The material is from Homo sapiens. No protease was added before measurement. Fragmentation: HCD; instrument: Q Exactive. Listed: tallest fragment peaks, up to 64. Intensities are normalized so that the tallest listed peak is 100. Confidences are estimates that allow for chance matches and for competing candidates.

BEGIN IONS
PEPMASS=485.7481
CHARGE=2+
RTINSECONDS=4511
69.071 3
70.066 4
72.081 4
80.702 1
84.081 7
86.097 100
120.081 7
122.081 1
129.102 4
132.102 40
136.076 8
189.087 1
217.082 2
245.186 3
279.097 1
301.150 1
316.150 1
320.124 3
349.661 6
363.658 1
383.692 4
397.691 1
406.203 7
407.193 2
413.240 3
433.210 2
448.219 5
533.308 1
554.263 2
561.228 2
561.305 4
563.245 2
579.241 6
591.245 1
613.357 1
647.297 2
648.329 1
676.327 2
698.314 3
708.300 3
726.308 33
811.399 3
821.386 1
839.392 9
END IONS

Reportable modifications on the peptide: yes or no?
No reportable modification.

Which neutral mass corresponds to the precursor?
Applying (m/z − 1.00728) × 2 yields 969.482 Da.

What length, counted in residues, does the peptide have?
The peptide has 8 residues.

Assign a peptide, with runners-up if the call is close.
* YDKGDFIL (0.99)

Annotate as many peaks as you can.
132.10 y_1
245.19 y_2
279.10 b_2
407.19 b_3
579.24 b_5
726.31 b_6
363.66 b_6(2+)
839.39 b_7
561.23 b_5-18
708.30 b_6-18
821.39 b_7-18
698.31 a_6
811.40 a_7
301.15 int DKG
320.12 int GDF
433.21 int GDFI
448.22 int KGDF
84.08 imm K-17
86.10 imm L/I
120.08 imm F
136.08 imm Y

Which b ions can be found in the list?
b2, b3, b5, b6 and b7.

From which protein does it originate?
BOS complex subunit NOMO1 (NOMO1, Q15155), residues 83 to 90; it is shared, with other genes numbering 2.

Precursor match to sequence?
The expected m/z is 485.7477, making the error +0.9 ppm.